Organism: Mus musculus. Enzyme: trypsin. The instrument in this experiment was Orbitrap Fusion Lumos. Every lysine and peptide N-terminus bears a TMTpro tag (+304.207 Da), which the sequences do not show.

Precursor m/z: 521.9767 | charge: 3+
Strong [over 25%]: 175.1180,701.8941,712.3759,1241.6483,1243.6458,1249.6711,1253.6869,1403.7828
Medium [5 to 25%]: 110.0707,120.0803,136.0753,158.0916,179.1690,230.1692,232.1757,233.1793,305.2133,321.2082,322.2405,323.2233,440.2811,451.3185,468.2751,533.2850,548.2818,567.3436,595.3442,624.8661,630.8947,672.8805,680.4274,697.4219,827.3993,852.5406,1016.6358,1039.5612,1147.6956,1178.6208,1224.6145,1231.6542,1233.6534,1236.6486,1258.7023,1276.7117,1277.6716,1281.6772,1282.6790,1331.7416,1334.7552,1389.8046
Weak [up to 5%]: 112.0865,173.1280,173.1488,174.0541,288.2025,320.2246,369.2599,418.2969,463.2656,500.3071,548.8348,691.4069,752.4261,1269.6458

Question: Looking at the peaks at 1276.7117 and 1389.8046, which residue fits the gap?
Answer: The gap is 113.0929, which matches leucine or isoleucine (L/I), residue mass 113.0841.

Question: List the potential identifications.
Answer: KDFW[Trp->Kynurenin]SIR - probable

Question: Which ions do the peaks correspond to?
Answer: 175.1180 y1, 712.3759 y5, 852.5406 b2, 548.2818 y4-NH3, 1276.7117 b5, 305.2133 cleaved tag, 595.3442 b4++, 1258.7023 b5-H2O, 158.0916 y1-NH3, 1389.8046 b6, 827.3993 y6, 120.0803 imm F, 112.0865 imm R-NH3, 500.3071 b3++, 288.2025 y2, 369.2599 b1++